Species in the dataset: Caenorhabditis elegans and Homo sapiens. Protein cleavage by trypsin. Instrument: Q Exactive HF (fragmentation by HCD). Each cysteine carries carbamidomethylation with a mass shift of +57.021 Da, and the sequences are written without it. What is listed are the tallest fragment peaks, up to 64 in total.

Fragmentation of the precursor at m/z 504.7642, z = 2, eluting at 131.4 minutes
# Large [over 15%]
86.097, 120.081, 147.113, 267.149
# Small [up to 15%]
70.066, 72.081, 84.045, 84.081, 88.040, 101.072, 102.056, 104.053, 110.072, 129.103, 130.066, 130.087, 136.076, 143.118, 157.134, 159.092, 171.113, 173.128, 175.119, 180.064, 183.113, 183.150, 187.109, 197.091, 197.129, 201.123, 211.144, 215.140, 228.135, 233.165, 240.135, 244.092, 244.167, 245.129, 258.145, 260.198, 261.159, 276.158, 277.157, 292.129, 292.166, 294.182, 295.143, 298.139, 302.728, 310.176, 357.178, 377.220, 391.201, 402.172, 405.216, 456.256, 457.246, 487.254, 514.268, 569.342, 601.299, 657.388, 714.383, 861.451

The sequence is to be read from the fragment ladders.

For precursor m/z 504.7642 and charge 2+: neutral mass 1007.514 Da.

y ions in order from the C-terminus, measured from water plus a proton (19.018):
y1 147.113: +128.095 = K
y2 310.176: +163.063 = Y
y3 457.246: +147.070 = F
y4 514.268: +57.022 = G
y5 601.299: +87.031 = S
y6 714.383: +113.084 = L/I
y7 861.451: +147.068 = F
Interval from the last y ion to the full peptide (MH+): 147.07 = F

FFLSGFYK matches; calculated mass 1007.512 Da. Telling L from I takes more than these masses.

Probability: 0.99
Matched peaks: 147.113 = y1, 310.176 = y2, 457.246 = y3, 514.268 = y4, 601.299 = y5, 714.383 = y6, 861.451 = y7, 295.143 = b2, 129.103 = y1-H2O, 130.087 = y1-NH3, 292.166 = y2-H2O, 267.149 = a2, 173.128 = int. LS-CO, 183.113 = int. LS-H2O, 201.123 = int. LS, 233.165 = int. FL-CO, 240.135 = int. LSG-H2O, 258.145 = int. LSG, 261.159 = int. FL, 292.129 = int. SGF, 405.216 = int. FLSG, 84.081 = imm K-NH3, 86.097 = imm L/I, 120.081 = imm F, 136.076 = imm Y